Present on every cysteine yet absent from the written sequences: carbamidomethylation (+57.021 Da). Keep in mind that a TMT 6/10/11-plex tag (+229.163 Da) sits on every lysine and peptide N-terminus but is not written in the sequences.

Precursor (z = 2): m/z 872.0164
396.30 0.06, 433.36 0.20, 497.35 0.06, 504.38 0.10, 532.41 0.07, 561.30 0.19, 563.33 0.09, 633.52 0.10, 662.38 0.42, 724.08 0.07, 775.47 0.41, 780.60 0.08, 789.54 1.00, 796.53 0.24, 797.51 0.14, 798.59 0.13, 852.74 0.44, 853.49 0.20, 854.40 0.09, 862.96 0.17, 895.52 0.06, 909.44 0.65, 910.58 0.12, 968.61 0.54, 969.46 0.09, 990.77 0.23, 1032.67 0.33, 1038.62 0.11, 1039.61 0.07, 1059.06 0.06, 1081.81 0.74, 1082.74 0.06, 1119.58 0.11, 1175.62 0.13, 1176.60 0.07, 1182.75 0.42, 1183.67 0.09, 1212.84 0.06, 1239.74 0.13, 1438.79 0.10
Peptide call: IVENLGILTGPQLF
Confidence: very likely
Competing matches: none close
Modified residues: only the fixed ones
Calculated mass: 1742.0181 Da
Mass error: +0.1 ppm
Bonds covered: 4 of 13
Species: Homo sapiens
Neutral mass: 1742.018 Da
Marked peaks:
  1081.81 b8
  968.61 b7
  1182.75 b9
  662.38 y6
  775.47 y7
  561.30 y5
  862.96 prec-H2O++
  1239.74 b10
  504.38 y4
  969.46 b7 isotope
  1183.67 b9 isotope
  780.60 b5-H2O
  1082.74 b8 isotope

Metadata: Sample: Homo sapiens. Experimental condition: fraction: 2. Protein cleavage by trypsin. Peptides were fragmented with CID and the spectra were recorded on Orbitrap Fusion Lumos. Fragment masses are of low resolution, good to about 0.5 m/z.